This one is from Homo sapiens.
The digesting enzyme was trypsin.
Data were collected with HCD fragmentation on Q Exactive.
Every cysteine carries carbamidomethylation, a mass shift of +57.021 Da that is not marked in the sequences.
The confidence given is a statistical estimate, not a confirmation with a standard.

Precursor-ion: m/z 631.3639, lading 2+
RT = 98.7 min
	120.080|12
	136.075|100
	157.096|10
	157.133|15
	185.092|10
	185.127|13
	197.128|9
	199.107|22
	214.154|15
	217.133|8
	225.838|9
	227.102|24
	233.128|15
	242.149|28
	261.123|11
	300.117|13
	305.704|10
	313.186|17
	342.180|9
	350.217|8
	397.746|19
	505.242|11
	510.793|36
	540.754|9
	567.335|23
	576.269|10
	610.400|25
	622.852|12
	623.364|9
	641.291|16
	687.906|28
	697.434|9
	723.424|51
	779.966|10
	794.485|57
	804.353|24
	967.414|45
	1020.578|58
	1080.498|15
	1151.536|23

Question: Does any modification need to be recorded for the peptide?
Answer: No, there is none to report.

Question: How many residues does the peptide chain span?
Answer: The peptide is 11 residues long.

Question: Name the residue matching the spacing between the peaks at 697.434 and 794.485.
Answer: gap=97.051; residue=proline (P); residue mass=97.053

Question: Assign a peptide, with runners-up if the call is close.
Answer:
1. QLPEPSPLRPK (confidence 99%)

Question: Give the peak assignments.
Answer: 1020.578: y9, 794.485: y7, 510.793: y9 2+, 242.149: b2, 610.400: y5, 567.335: y10 2+, 397.746: y7 2+, 214.154: a2, 622.852: precursor-NH3 2+, 305.704: y5 2+, 697.434: y6